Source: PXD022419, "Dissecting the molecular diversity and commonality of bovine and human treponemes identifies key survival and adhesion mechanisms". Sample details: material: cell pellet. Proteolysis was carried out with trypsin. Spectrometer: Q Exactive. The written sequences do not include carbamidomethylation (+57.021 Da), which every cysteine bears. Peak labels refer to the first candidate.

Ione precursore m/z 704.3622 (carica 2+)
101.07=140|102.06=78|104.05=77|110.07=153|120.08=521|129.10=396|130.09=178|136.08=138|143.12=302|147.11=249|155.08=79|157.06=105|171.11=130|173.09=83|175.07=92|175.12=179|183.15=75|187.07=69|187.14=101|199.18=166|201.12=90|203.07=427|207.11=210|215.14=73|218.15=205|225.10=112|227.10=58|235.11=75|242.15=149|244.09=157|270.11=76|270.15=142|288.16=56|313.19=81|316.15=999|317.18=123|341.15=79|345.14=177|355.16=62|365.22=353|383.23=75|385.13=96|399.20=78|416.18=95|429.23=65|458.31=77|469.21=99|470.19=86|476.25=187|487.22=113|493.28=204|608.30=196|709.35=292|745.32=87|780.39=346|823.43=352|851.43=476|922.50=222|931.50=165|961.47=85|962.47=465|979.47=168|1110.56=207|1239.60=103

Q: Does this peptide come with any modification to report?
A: Modifications to report: none.

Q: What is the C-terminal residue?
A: Lysine [K].

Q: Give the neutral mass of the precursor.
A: From (m/z − 1.00728) × 2 we get 1406.710 Da.

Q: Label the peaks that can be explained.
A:
101.07,Imm-Q
120.08,Imm-F
129.10,y1-H2O+
130.09,y1-NH3+
147.11,y1+
155.08,int(AT-H2O)
173.09,int(AT)
175.07,a2+
201.12,y2-NH3+
203.07,b2+
218.15,y2+
242.15,int(IQ)
244.09,int(DQ)
288.16,a3+
313.19,int(IQA)
316.15,b3+
345.14,int(TDQ)
365.22,y3+
416.18,int(ATDQ)
429.23,b4+
476.25,y4-NH3+
493.28,y4+
608.30,y5+
709.35,y6+
780.39,y7+
851.43,y8+
961.47,y9-H2O+
962.47,y9-NH3+

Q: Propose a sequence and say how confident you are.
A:
- SDLIQAATDQFAK (99%)
Further peaks fit a co-eluting peptide: GIEGMVLTAEYAR (2+), giving b2+ 171.11, y1+ 175.12, y7+ 823.43, y8+ 922.50, y10+ 1110.56, y11+ 1239.60